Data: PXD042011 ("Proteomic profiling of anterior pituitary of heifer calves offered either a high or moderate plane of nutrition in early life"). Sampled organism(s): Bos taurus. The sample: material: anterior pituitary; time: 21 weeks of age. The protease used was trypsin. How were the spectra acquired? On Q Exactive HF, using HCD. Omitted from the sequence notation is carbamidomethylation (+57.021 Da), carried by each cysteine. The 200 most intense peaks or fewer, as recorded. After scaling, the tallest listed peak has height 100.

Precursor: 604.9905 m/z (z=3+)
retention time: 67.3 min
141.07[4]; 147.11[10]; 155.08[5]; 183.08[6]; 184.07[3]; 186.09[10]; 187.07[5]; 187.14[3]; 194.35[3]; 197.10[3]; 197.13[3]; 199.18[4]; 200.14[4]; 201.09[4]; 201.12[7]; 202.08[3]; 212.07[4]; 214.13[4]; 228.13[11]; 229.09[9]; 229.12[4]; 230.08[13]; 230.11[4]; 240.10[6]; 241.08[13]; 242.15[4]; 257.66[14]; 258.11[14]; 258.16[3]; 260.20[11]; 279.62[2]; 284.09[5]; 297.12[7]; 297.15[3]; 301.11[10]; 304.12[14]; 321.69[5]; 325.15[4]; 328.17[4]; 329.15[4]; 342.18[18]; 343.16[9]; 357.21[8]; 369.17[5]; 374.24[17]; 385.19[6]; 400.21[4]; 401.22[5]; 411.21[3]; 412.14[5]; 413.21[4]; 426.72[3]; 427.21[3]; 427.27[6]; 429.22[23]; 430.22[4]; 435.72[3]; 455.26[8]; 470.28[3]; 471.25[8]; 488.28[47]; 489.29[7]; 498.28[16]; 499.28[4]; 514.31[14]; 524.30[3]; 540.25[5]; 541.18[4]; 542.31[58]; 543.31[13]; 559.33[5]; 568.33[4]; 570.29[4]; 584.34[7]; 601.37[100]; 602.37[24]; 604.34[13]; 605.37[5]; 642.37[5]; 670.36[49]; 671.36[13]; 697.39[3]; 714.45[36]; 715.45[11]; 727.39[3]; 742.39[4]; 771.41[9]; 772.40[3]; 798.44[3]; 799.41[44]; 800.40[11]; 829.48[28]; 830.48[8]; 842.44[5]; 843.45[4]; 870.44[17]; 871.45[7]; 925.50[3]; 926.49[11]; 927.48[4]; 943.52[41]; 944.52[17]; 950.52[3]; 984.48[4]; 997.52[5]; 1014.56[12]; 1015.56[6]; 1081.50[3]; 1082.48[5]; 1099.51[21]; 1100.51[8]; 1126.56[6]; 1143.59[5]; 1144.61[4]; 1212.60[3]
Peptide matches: {"GRNTLQEANDILNNLK": "confident"}
Formula: C75H129N25O27 | Calculated mass: 1811.9490 Da | Error: +0.4 ppm | Share of listed intensity explained: 81% | Cleavages seen: 14 of 15 | From protein: Laminin subunit gamma-1 (LAMC1, F1MD77) | Order taken from the database: G1-R2
Peak labels: 147.11 (y1), 183.08 (internal EA-H2O), 186.09 (internal AN), 197.10 (b2-NH3), 200.14 (internal LN-CO), 201.09 (internal EA), 201.12 (internal DI-CO), 202.08 (internal ND-CO), 214.13 (b2), 228.13 (internal LN), 229.09 (internal NN), 229.12 (internal DI), 230.08 (internal ND), 230.11 (internal QE-CO), 240.10 (internal QE-H2O), 242.15 (internal LQ), 258.11 (internal QE), 260.20 (y2), 301.11 (internal AND), 328.17 (b3), 329.15 (internal QEA), 342.18 (internal LNN), 343.16 (internal NDI), 357.21 (y3-NH3), 374.24 (y3), 400.21 (b7^2), 401.22 (a4), 411.21 (b4-H2O), 426.72 (b8-H2O^2), 427.21 (b8-NH3^2), 429.22 (b4), 430.22 (b4+i), 435.72 (b8^2), 455.26 (internal ILNN), 470.28 (y4-H2O), 471.25 (y4-NH3), 488.28 (y4), 489.29 (y4+i), 499.28 (y9-NH3^2), 514.31 (a5), 524.30 (b5-H2O), 542.31 (b5), 543.31 (b5+i), 584.34 (y5-NH3), 601.37 (y5), 602.37 (y5+i), 642.37 (a6), 670.36 (b6), 671.36 (b6+i), 714.45 (y6), 715.45 (y6+i), 771.41 (a7), 799.41 (b7), 829.48 (y7), 830.48 (y7+i), 842.44 (a8), 843.45 (a8+i), 870.44 (b8), 871.45 (b8+i), 925.50 (y8-H2O), 926.49 (y8-NH3), 927.48 (y8-NH3+i), 943.52 (y8), 944.52 (y8+i), 984.48 (b9), 997.52 (y9-NH3), 1014.56 (y9), 1015.56 (y9+i), 1081.50 (b10-H2O), 1082.48 (b10-NH3), 1099.51 (b10), 1100.51 (b10+i), 1126.56 (y10-NH3), 1143.59 (y10), 1212.60 (b11)